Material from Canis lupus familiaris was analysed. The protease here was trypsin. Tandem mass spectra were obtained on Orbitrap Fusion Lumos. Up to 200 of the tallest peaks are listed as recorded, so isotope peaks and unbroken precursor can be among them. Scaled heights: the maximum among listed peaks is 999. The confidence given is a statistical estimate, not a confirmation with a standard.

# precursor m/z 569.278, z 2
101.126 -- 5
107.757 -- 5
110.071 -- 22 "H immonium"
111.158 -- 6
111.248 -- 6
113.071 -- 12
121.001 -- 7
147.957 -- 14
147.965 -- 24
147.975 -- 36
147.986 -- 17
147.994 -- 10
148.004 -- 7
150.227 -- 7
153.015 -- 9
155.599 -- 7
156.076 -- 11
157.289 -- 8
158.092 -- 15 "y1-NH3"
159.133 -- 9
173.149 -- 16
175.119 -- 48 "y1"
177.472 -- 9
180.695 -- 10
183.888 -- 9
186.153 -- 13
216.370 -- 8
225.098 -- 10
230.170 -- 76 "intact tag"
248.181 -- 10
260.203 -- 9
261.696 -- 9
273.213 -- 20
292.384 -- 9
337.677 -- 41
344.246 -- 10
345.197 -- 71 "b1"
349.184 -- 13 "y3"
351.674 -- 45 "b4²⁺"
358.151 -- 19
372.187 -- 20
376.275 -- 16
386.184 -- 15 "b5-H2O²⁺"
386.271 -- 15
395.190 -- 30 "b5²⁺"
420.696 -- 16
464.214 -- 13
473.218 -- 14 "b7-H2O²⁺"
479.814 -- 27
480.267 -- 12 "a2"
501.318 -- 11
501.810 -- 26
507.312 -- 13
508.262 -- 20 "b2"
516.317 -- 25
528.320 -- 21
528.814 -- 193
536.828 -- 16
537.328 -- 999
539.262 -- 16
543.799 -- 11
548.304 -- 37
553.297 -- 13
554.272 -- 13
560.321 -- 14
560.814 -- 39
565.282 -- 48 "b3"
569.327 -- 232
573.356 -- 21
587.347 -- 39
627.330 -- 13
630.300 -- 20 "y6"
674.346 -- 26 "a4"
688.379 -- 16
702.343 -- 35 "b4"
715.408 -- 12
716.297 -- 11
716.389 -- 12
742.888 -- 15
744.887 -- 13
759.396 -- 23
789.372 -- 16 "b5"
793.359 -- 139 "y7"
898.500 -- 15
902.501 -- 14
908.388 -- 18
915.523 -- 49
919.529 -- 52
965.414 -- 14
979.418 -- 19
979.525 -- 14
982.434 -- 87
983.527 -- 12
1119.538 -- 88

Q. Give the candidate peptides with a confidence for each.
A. (+229.16)-DYGHSSSR
ID confidence: 0.98

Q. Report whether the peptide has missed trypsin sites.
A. Missed sites: 0.

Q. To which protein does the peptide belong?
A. RNA binding motif protein X-linked (LOC119866711, A0A8C0S2U1), residues 245 to 252; the same sequence is also encoded elsewhere (other genes: 1).